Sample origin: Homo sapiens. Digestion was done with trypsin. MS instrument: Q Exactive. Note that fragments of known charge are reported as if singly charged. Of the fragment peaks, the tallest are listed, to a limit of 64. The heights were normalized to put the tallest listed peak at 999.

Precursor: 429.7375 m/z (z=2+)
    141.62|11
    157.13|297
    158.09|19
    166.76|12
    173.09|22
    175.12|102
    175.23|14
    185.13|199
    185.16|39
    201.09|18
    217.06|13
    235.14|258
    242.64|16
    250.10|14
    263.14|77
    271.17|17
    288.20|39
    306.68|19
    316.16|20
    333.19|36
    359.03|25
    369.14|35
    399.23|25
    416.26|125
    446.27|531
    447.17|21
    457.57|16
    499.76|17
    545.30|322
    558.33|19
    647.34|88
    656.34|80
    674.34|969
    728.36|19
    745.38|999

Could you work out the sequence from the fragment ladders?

Precursor m/z 429.7375, charge 2+, neutral mass 857.460 Da.

y ions: C-terminus first, starting mass water plus a proton (19.018):
y1 175.12: +156.10 = R
y2 288.20: +113.08 = L/I
y3 416.26: +128.06 = Q
y4 545.30: +129.04 = E
y5 674.34: +129.04 = E
y6 745.38: +71.04 = A
Delta (MH+ - last y): 113.09 = L/I

Matched to LAEEQLR, 857.461 Da calc. The masses do not tell L from I, so that choice is not read from the ladders.

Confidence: 0.99
Peak identities: 157.13 -> a2; 158.09 -> y1-NH3; 173.09 -> internal AE-CO; 175.12 -> y1; 185.13 -> b2; 201.09 -> internal AE; 271.17 -> y2-NH3; 288.20 -> y2; 399.23 -> y3-NH3; 416.26 -> y3; 545.30 -> y4; 656.34 -> y5-H2O; 674.34 -> y5; 728.36 -> y6-NH3; 745.38 -> y6